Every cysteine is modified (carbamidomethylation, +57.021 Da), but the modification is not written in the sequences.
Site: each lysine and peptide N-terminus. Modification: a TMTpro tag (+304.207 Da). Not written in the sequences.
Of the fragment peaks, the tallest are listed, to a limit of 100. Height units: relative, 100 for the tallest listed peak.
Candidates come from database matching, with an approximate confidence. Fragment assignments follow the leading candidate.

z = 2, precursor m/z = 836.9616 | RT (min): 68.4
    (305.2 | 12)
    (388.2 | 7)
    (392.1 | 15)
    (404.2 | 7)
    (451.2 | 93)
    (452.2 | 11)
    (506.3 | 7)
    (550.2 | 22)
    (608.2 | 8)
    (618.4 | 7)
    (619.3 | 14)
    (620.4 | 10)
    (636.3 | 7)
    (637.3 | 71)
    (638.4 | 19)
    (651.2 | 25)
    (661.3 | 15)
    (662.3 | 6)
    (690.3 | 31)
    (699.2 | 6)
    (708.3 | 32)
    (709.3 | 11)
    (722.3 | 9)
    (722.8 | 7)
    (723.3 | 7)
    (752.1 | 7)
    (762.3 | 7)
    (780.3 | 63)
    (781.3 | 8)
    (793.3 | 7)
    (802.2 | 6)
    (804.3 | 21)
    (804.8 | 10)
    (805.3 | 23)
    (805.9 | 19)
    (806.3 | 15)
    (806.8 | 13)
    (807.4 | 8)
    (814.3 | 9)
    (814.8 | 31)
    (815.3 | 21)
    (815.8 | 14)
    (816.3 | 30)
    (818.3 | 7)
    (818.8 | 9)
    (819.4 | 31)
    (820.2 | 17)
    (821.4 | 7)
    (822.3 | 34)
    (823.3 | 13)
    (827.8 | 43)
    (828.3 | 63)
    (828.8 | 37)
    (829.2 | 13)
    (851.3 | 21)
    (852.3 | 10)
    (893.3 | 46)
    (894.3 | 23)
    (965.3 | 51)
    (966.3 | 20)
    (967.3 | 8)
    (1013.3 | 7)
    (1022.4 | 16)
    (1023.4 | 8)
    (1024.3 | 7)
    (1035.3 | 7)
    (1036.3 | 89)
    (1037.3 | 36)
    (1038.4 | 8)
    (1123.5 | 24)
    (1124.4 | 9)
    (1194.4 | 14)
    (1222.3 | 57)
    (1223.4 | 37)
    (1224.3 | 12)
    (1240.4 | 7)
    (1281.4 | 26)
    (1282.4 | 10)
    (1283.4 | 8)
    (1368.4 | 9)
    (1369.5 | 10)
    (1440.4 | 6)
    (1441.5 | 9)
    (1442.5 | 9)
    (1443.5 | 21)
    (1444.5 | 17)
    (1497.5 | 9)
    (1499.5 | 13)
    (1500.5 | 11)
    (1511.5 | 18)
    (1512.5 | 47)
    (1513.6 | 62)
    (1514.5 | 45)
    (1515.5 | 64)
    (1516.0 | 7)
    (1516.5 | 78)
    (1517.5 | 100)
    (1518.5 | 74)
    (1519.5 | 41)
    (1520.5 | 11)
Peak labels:
b1	392.1
y1	451.2
y1 isotope	452.2
b3	550.2
y2-H2O	619.3
y2	637.3
y2 isotope	638.4
b4	651.2
y3-H2O	690.3
y3	708.3
y3 isotope	709.3
b5-H2O	762.3
b5	780.3
b5 isotope	781.3
y4-H2O	804.3
y4-NH3	805.3
y4	822.3
y4 isotope	823.3
p-H2O++	828.3
b6	851.3
b6 isotope	852.3
y5	893.3
y5 isotope	894.3
b7	965.3
b7 isotope	966.3
y6	1022.4
y6 isotope	1023.4
b8	1036.3
b8 isotope	1037.3
y7	1123.5
y7 isotope	1124.4
b9	1222.3
b9 isotope	1223.4
y9	1281.4
y9 isotope	1282.4
Best hit: SGTTEANAWK - very strong, 99%
Modifications: only the fixed ones
Mass error: +0.5 ppm
Matched intensity: 47%
Bond coverage: 8 of 9
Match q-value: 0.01
Species: Streptomyces avidinii
Neutral mass: 1671.909 Da

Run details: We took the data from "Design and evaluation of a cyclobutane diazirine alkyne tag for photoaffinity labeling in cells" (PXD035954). Sample organism: Homo sapiens. This study develops PALBOX, a cyclobutane diazirine alkyne photoaffinity tag with reduced pH-dependent labeling, and tests it on small molecule probes in human cells. Mass spectrometry was used to identify labeled proteins and to map probe binding sites, for example on cereblon. Protein cleavage by trypsin. Fragment spectra were generated by CID and measured on Orbitrap Fusion Lumos. Low-resolution MS/MS; allow 0.5 m/z on fragment masses.